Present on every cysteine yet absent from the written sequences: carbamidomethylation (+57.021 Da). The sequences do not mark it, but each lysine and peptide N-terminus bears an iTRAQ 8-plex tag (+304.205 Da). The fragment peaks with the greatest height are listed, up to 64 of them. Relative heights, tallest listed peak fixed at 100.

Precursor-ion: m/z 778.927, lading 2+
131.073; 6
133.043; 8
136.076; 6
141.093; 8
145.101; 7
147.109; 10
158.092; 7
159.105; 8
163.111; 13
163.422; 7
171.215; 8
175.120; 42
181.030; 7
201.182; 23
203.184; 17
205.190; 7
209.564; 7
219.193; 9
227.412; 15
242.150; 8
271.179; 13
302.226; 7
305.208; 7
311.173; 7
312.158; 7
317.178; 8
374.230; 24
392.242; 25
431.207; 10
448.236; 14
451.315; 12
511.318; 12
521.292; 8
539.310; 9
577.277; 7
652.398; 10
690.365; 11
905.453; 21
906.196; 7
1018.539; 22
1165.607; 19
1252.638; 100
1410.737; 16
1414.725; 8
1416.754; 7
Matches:
  SFLQSLECLR: 90%
Modified residues: only the fixed ones | Molecular formula: C61[13C]7H113N18[15N]O20S | Monoisotopic mass: 1555.8335 Da | Explained intensity: 39% | Bonds covered: 7 of 9 | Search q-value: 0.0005 | Precursor neutral mass: 1555.839 Da | Order taken from the database: Q4-S5, C8-L9
Ion assignments:
175.120: y1 +R
448.236: y3 +CL
577.277: y4 +E
690.365: y5 +L
905.453: y7 +QS
1018.539: y8 +L
1165.607: y9 +F
392.242: b1 +S
539.310: b2 +F
652.398: b3 +L
158.092: y1-17
271.179: y2-17
431.207: y3-17
511.318: a2
242.150: int(LQ)
133.043: Imm-C(cam)

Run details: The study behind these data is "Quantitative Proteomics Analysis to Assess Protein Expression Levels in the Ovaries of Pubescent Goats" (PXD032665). The sample was sourced from Capra hircus. Sample conditions: strain: Anhui white goat; material: ovary; itraq mix: prepubertal and pubertal ovaries. Cleaved with trypsin. For these measurements the instrument was Q Exactive HF.